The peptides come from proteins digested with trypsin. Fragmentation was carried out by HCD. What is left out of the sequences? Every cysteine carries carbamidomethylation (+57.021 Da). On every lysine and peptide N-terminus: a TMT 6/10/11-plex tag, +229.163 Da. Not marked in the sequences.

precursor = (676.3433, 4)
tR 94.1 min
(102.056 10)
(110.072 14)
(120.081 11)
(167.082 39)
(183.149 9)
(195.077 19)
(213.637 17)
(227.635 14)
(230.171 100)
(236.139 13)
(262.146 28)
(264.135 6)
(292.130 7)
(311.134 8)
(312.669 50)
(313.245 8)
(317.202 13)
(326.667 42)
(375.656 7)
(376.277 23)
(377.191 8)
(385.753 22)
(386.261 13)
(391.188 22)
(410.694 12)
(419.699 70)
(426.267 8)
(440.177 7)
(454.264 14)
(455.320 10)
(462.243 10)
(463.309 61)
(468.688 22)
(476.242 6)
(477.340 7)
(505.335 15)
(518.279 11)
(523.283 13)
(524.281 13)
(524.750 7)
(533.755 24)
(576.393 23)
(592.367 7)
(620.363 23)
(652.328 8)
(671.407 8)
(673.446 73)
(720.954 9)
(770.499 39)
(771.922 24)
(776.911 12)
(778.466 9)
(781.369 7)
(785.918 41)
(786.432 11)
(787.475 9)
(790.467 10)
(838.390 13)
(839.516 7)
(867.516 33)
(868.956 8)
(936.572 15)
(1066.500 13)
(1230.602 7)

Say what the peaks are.
102.056	imm(E)
110.072	imm(H)
120.081	imm(F)
227.635	b2(2+)
230.171	whole tag
262.146	b3-H3PO4(2+)
311.134	b3(2+)
317.202	b1
326.667	b4-H3PO4(2+)
375.656	b4(2+)
376.277	y1
385.753	y5(2+)
391.188	b5-H3PO4(2+)
419.699	b6-H3PO4(2+)
426.267	a2
440.177	b5(2+)
454.264	b2
455.320	int(KP)
463.309	y2
468.688	b6(2+)
476.242	b7-H3PO4(2+)
477.340	int(FK-CO)
505.335	int(FK)
523.283	b3-H3PO4
533.755	b8-H3PO4(2+)
576.393	y3
620.363	int(DFK)
652.328	b4-H3PO4
673.446	y4
720.954	y9-H3PO4(2+)
770.499	y5
778.466	y10-H3PO4(2+)
781.369	b5-H3PO4
785.918	b10-H3PO4(2+)
838.390	b6-H3PO4
839.516	y6-H3PO4
936.572	y7-H3PO4
1066.500	b8-H3PO4

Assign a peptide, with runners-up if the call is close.
SHS(+79.97)EEGLDFKPS(+79.97)PPLSK
Conf.: 0.99